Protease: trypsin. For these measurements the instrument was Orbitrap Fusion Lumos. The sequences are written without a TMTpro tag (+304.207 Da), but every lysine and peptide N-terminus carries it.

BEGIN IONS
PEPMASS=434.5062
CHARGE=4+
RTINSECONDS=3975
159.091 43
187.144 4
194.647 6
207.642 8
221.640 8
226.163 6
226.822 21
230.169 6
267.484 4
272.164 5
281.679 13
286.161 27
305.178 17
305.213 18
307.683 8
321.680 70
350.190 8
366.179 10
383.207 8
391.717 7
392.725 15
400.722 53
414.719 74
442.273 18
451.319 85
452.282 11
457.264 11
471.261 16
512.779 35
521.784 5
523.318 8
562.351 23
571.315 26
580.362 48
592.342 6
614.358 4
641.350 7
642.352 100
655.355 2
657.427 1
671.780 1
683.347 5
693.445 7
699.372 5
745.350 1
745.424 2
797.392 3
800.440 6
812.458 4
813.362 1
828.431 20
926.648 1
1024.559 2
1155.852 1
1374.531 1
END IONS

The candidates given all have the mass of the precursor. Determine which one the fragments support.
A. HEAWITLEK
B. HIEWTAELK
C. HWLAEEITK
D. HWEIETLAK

Candidate A. Matching b and y ions: 14 for A, 6 for B, 6 for C and 4 for D.

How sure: very strong
Peak labels:
| m/z | ion |
|---|---|
| 159.091 | Imm-W |
| 221.640 | b1 2+ |
| 226.163 | y1 2+ |
| 281.679 | y2-H2O 2+ |
| 286.161 | b2 2+ |
| 305.213 | intact tag |
| 321.680 | b3 2+ |
| 414.719 | b4 2+ |
| 442.273 | b1 |
| 451.319 | y1 |
| 457.264 | internal-ITLE |
| 471.261 | b5 2+ |
| 512.779 | b6-H2O 2+ |
| 521.784 | b6 2+ |
| 562.351 | y2-H2O |
| 571.315 | b2 |
| 580.362 | y2 |
| 614.358 | a3 |
| 642.352 | b3 |
| 693.445 | y3 |
| 800.440 | a4 |
| 828.431 | b4 |
| 1024.559 | b6-H2O |